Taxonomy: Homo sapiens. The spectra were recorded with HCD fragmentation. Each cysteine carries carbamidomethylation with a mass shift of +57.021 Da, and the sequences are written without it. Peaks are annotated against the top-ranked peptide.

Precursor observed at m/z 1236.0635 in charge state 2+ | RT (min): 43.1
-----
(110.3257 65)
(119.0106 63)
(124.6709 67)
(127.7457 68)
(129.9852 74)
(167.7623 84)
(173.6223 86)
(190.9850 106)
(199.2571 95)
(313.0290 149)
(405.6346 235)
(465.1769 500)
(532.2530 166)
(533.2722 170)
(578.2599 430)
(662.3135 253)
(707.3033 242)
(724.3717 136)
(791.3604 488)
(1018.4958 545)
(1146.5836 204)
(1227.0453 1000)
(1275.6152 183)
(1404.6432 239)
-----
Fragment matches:
y4: 533.27
y5: 662.31
y6: 791.36
y8: 1018.50
y9: 1146.58
y10: 1275.62
parent-18^2+: 1227.05
Best match: QHAELETEEEEKNLEEQTER
Confidence: 90%
Competing matches: none close
Calculated monoisotopic mass: 2470.1096 Da | Share of listed intensity explained: 50% | Cleavages seen: 6 of 19 | Protein match: G protein-activated inward rectifier potassium channel 2 (KCNJ6, P48051) | Protein positions: 391-410 | Measured neutral mass: 2470.112 Da | Residues whose order the peaks leave open: Q1-E10, N13-L14, Q17-R20